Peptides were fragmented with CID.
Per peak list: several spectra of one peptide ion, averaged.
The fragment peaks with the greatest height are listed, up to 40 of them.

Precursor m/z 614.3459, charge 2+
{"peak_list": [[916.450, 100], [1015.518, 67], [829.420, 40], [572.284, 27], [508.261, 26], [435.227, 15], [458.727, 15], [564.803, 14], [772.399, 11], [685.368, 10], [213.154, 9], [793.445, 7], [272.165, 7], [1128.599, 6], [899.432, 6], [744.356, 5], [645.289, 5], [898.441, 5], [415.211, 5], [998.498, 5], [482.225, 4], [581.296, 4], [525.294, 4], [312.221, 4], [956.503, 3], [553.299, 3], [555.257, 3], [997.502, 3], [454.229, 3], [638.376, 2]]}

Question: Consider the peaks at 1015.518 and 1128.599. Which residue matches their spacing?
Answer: A residue mass of 113.084, that of leucine or isoleucine (L/I), matches the observed gap of 113.081.

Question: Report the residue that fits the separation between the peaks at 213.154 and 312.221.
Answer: For a gap of 99.067, the match is valine (V), with residue mass 99.068.

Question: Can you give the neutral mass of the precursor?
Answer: 1226.677 Da = 2 × (m/z − 1.00728).

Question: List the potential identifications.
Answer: VLVSGSIHYPR
Estimated probability: 0.99

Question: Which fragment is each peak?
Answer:
213.15  b2
272.17  y2
312.22  b3
415.21  y7^2+
435.23  y3
458.73  y8^2+
508.26  y9^2+
525.29  b6-H2O
555.26  y4-NH3
564.80  y10^2+
572.28  y4
638.38  b7-H2O
685.37  y5
772.40  y6
793.45  b8
829.42  y7
898.44  y8-H2O
916.45  y8
956.50  b9
997.50  y9-H2O
998.50  y9-NH3
1015.52  y9
1128.60  y10

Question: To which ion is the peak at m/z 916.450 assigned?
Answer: At m/z 916.450 the ion is y8, which denotes the last 8 residues (SGSIHYPR), charge 1+.

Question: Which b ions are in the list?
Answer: b2, b3, b8 and b9.

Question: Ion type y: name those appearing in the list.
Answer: y2, y3, y4, y5, y6, y7, y8, y9 and y10.